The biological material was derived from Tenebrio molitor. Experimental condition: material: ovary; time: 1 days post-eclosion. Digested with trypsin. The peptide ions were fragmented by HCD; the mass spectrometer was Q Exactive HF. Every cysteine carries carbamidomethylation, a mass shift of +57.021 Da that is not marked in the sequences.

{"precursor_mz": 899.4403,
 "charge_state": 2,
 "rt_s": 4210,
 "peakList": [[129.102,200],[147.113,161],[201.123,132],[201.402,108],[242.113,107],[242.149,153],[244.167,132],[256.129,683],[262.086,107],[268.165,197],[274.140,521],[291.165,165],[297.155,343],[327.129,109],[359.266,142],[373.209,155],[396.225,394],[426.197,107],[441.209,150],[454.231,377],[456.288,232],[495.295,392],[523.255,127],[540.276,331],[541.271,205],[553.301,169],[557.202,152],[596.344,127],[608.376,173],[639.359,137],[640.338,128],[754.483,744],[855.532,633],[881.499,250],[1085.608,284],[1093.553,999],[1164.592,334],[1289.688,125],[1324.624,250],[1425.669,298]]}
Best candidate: SSVVTCAPDNTLVYGSK
Estimated probability: 99%
Competing matches: none in contention
Monoisotopic mass: 1796.8615 Da | Mass error: +2.5 ppm | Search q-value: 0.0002 | Observed mass: 1796.866 Da | Residues whose order the peaks leave open: S1-V3, P8-L12, G15-S16
Peak assignments:
- 147.113: y1
- 291.165: y3
- 454.231: y4
- 553.301: y5
- 1093.553: y10
- 1164.592: y11
- 1324.624: y12
- 1425.669: y13
- 274.140: b3
- 373.209: b4
- 129.102: y1-H2O
- 256.129: b3-H2O
- 327.129: internal PDN